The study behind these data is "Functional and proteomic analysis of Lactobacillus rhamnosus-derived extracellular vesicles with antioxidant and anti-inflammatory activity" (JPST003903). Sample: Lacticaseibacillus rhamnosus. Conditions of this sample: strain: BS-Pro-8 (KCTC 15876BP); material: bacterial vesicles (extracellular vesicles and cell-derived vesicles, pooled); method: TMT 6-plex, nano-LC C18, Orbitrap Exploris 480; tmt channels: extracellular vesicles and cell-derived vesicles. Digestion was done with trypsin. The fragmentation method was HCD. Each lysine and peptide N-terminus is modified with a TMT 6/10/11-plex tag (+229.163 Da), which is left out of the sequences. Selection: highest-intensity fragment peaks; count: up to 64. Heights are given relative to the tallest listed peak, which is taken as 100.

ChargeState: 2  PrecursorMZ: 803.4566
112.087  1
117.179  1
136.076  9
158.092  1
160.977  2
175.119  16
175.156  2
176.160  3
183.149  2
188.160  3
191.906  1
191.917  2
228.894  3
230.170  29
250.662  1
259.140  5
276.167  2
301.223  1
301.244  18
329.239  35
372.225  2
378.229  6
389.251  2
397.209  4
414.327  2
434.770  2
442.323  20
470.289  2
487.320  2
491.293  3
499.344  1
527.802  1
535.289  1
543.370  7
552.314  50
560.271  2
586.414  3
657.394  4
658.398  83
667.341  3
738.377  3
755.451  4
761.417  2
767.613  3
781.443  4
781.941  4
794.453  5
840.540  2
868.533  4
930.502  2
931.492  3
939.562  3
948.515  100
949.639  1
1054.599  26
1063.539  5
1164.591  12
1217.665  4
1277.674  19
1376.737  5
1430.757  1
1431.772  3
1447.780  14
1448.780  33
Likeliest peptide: VLTDPIADYLTR
Confidence: 99%
Calculated mass: 1604.8977 Da
Precursor mass error: +0.6 ppm
Share of listed intensity explained: 80%
Bond coverage: 11 of 11
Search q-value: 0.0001
Organism: Lacticaseibacillus rhamnosus
Observed mass: 1604.899 Da
Residues whose order the peaks leave open: none
Matched peaks: y1+ (175.119); y2+ (276.167); y3+ (389.251); y4+ (552.314); y5+ (667.341); y6+ (738.377); y8+ (948.515); y9+ (1063.539); y10+ (1164.591); y11+ (1277.674); b1+ (329.239); b2+ (442.323); b3+ (543.370); b4+ (658.398); b5+ (755.451); b6+ (868.533); b8+ (1054.599); b9+ (1217.665); y1-NH3+ (158.092); y2-NH3+ (259.140); y3-NH3+ (372.225); y4-NH3+ (535.289); y8-H2O+ (930.502); y8-NH3+ (931.492); a1+ (301.244); a2+ (414.327); a6+ (840.540); prec-H2O++ (794.453); int(DPIA) (397.209); int(PIADY) (560.271); imm(R-NH3) (112.087); imm(Y) (136.076); cleaved tag (230.170)